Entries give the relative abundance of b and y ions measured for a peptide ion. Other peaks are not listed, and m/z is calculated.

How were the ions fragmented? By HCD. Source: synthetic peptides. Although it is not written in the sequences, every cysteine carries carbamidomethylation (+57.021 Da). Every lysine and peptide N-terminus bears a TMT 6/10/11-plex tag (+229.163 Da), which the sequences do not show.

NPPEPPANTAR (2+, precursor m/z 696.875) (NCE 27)
175.119(9) [y(1)]
246.156(1) [y(2)]
344.213(100) [b(1)]
363.698(1) [y(7)^2]
441.266(7) [b(2)]
525.272(31) [y(10)^2]
667.361(39) [b(4)]
726.389(38) [y(7)]
932.504(2) [b(7)]
952.485(7) [y(9)]
1046.547(1) [b(8)]
1049.537(35) [y(10)]
1218.632(1) [b(10)]

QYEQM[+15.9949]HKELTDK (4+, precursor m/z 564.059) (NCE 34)
358.229(20) [b(1)]
376.276(70) [y(1)]
443.603(30) [y(7)^3]
473.920(40) [b(7)^3]
491.303(40) [y(2)]
516.934(50) [b(8)^3]
521.292(30) [b(2)]
531.747(20) [b(6)^2]
554.629(40) [b(9)^3]
592.350(90) [y(3)]
596.371(100) [y(6)^2]
650.335(50) [b(3)]
664.901(60) [y(7)^2]
705.434(40) [y(4)]
778.393(30) [b(4)]
834.477(30) [y(5)]
925.429(10) [b(5)]

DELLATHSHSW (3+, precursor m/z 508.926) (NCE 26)
205.097(23) [y(1)]
292.129(32) [y(2)]
327.143(8) [y(5)^2]
345.197(4) [b(1)]
377.667(13) [y(6)^2]
413.186(10) [y(7)^2]
429.188(9) [y(3)]
469.728(5) [y(8)^2]
474.240(33) [b(2)]
505.279(11) [b(7)^2]
516.220(16) [y(4)]
548.795(16) [b(8)^2]
587.324(100) [b(3)]
617.325(28) [b(9)^2]
653.279(22) [y(5)]
660.841(49) [b(10)^2]
700.408(55) [b(4)]
754.327(30) [y(6)]
771.445(35) [b(5)]
825.364(34) [y(7)]
872.493(19) [b(6)]
938.448(5) [y(8)]
1009.552(3) [b(7)]
1096.584(5) [b(8)]

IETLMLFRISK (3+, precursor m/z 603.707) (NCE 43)
343.254(32) [b(1)]
366.750(4) [y(4)^2]
376.276(32) [y(1)]
440.284(3) [y(5)^2]
463.308(80) [y(2)]
472.297(47) [b(2)]
496.826(3) [y(6)^2]
562.347(4) [y(7)^2]
573.345(78) [b(3)]
576.392(53) [y(3)]
617.365(10) [b(8)^2]
618.889(5) [y(8)^2]
669.412(14) [y(9)^2]
686.429(100) [b(4)]
717.423(2) [b(10)^2]
732.493(3) [y(4)]
733.934(15) [y(10)^2]
817.469(77) [b(5)]
879.561(5) [y(5)]
930.553(24) [b(6)]
992.645(5) [y(6)]
1077.622(6) [b(7)]
1123.686(6) [y(7)]
1233.723(1) [b(8)]
1236.770(4) [y(8)]
1337.818(3) [y(9)]
1433.839(1) [b(10)]
1466.860(5) [y(10)]

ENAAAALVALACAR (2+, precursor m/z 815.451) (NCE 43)
175.119(100) [y(1)]
246.156(27) [y(2)]
359.213(86) [b(1)]
406.187(14) [y(3)]
473.256(83) [b(2)]
477.224(17) [y(4)]
544.293(61) [b(3)]
590.308(10) [y(5)]
615.330(61) [b(4)]
661.345(15) [y(6)]
686.367(67) [b(5)]
757.404(93) [b(6)]
760.413(13) [y(7)]
870.488(39) [b(7)]
873.497(6) [y(8)]
944.535(6) [y(9)]
969.557(12) [b(8)]
1015.572(8) [y(10)]
1040.594(7) [b(9)]
1086.609(4) [y(11)]
1157.646(2) [y(12)]
1271.689(3) [y(13)]
1455.783(3) [b(13)]

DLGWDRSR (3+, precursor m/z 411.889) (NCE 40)
175.119(39) [y(1)]
209.630(43) [y(3)^2]
262.151(34) [y(2)]
267.143(4) [y(4)^2]
345.197(100) [b(1)]
360.183(3) [y(5)^2]
388.694(12) [y(6)^2]
418.252(5) [y(3)]
445.236(40) [y(7)^2]
458.281(33) [b(2)]
486.759(1) [b(6)^2]
515.303(51) [b(3)]
701.382(3) [b(4)]
776.380(2) [y(6)]
816.409(5) [b(5)]

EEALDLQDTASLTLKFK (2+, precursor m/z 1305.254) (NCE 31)
359.213(11) [b(1)]
376.276(48) [y(1)]
488.255(17) [b(2)]
523.344(22) [y(2)]
559.292(25) [b(3)]
672.377(27) [b(4)]
733.971(17) [y(9)^2]
787.404(100) [b(5)]
880.602(29) [y(3)]
900.488(29) [b(6)]
912.056(34) [y(12)^2]
969.569(8) [y(13)^2]
1028.546(20) [b(7)]
1044.085(11) [b(15)^2]
1061.630(9) [y(15)^2]
1094.734(17) [y(5)]
1117.620(15) [b(16)^2]
1126.151(14) [y(16)^2]
1143.573(64) [b(8)]
1244.621(16) [b(9)]
1294.850(19) [y(7)]
1365.887(15) [y(8)]
1466.935(42) [y(9)]
1710.020(12) [y(11)]
1823.104(18) [y(12)]

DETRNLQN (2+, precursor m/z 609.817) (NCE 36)
261.119(20) [y(2)]
345.197(67) [b(1)]
366.198(64) [b(4)^2]
423.219(24) [b(5)^2]
474.240(76) [b(2)]
479.761(22) [b(6)^2]
543.791(87) [b(7)^2]
575.287(58) [b(3)]
731.389(22) [b(4)]
745.395(60) [y(6)]
874.438(100) [y(7)]

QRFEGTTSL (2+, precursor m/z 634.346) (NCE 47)
132.102(98) [y(1)]
219.134(100) [y(2)]
320.182(4) [y(3)]
358.229(94) [b(1)]
395.724(62) [b(4)^2]
424.235(26) [b(5)^2]
474.759(19) [b(6)^2]
514.330(15) [b(2)]
525.282(11) [b(7)^2]
568.799(4) [b(8)^2]
661.398(4) [b(3)]
790.441(17) [b(4)]
847.462(13) [b(5)]
910.463(9) [y(8)]
948.510(4) [b(6)]

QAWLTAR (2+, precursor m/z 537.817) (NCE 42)
175.119(100) [y(1)]
246.156(14) [y(2)]
347.204(10) [y(3)]
358.229(50) [b(1)]
429.266(74) [b(2)]
460.288(10) [y(4)]
615.345(80) [b(3)]
646.367(13) [y(5)]
717.404(27) [y(6)]
728.429(31) [b(4)]
829.477(13) [b(5)]

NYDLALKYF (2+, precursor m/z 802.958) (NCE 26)
344.213(25) [b(1)]
507.276(11) [b(2)]
622.303(95) [b(3)]
638.887(81) [b(7)^2]
686.407(26) [y(3)]
720.419(91) [b(8)^2]
735.387(22) [b(4)]
799.492(24) [y(4)]
806.425(26) [b(5)]
870.529(18) [y(5)]
919.509(25) [b(6)]
983.613(100) [y(6)]
1098.640(21) [y(7)]
1261.703(19) [y(8)]

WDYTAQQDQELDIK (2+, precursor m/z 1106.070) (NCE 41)
376.276(55) [y(1)]
416.250(21) [b(1)]
489.360(76) [y(2)]
531.276(100) [b(2)]
604.387(21) [y(3)]
694.340(30) [b(3)]
717.471(13) [y(4)]
795.387(27) [b(4)]
846.513(6) [y(5)]
866.425(24) [b(5)]
974.572(10) [y(6)]
994.483(15) [b(6)]
1089.599(4) [y(7)]
1122.542(5) [b(7)]
1217.657(4) [y(8)]
1237.569(12) [b(8)]
1365.627(2) [b(9)]
1416.753(2) [y(10)]
1494.670(2) [b(10)]
1722.781(2) [b(12)]

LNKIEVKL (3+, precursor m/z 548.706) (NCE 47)
343.254(83) [b(1)]
407.781(56) [b(3)^2]
457.297(54) [b(2)]
464.323(21) [b(4)^2]
489.360(74) [y(2)]
528.845(100) [b(5)^2]
578.379(15) [b(6)^2]
588.428(61) [y(3)]
594.410(7) [y(6)^2]
651.431(19) [y(7)^2]
717.471(67) [y(4)]
814.555(13) [b(3)]
830.555(31) [y(5)]
927.639(7) [b(4)]
1056.682(14) [b(5)]

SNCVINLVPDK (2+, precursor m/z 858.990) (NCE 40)
317.202(15) [b(1)]
376.276(87) [y(1)]
431.245(19) [b(2)]
491.303(4) [y(2)]
588.355(100) [y(3)]
591.276(62) [b(3)]
687.424(16) [y(4)]
690.344(52) [b(4)]
803.428(36) [b(5)]
914.551(4) [y(6)]
917.471(70) [b(6)]
1027.635(4) [y(7)]
1030.555(22) [b(7)]
1129.624(8) [b(8)]